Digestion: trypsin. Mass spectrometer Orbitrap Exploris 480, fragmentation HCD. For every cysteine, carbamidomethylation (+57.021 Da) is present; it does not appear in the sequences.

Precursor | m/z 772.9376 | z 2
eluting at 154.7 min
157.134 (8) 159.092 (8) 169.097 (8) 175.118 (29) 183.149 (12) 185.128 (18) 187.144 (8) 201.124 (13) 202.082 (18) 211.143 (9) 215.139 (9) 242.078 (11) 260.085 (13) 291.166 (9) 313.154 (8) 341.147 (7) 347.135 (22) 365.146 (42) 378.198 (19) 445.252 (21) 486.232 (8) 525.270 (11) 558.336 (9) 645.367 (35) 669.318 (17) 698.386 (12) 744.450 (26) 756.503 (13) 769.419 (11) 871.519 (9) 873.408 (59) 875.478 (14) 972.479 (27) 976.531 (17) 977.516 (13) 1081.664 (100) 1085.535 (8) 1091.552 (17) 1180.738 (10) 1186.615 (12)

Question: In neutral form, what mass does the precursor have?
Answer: First m/z − 1.00728, then × 2: 1543.861 Da.

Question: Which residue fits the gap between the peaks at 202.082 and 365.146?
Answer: Observed 163.064, residue mass 163.063, matched to tyrosine (Y).

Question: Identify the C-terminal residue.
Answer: The residue is arginine (R).

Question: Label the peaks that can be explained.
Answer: 175.118 is y1 +R; 756.503 is y6; 871.519 is y7 +D; 1081.664 is y9 +PI; 1180.738 is y10 +V; 202.082 is b2 +NS; 365.146 is b3 +Y; 347.135 is b3-H2O

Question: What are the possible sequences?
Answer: NSYVPIDLIELIR, 99%